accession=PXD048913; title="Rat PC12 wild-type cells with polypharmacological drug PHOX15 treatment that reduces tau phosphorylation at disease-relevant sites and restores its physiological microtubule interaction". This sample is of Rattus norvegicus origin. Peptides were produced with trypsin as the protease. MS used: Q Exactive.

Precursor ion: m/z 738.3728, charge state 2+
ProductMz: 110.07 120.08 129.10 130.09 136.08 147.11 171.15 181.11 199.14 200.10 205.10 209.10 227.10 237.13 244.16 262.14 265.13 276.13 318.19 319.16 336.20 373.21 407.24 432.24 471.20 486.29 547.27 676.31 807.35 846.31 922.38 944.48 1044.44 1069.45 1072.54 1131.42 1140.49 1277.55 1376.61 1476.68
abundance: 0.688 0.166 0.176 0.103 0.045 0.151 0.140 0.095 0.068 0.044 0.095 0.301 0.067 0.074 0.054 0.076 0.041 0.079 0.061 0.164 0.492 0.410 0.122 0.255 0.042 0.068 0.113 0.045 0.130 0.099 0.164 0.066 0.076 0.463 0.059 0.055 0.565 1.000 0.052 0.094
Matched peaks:
147.11 → y1
373.21 → y3
486.29 → y4
1072.54 → y9
205.10 → b2
276.13 → b3
129.10 → y1-H2O
130.09 → y1-NH3
120.08 → F immonium
Top hit: FGAQQDTIEIPEK, probability 0.99
Mods: none
Calculated mass: 1474.7304 Da
Backbone bonds with an ion: 6 of 12
Protein: DNA replication licensing factor MCM2 (Mcm2, D3ZP96)
Position in protein: 852-864
Organism: Rattus norvegicus
Measured neutral mass: 1474.731 Da
Order not shown by the fragments: F1-G2, Q5-E9, P11-E12
Further peaks fit a co-eluting peptide: VVHAFDMEDLGDK (2+, m/z 738.34): b2 199.14, y2 262.14, y3 319.16, b3 336.20, b4 407.24, y4 432.24, y5 547.27, y6 676.31, y7 807.35, y8 922.38, y9 1069.45, y10 1140.49, y11 1277.55, y12 1376.61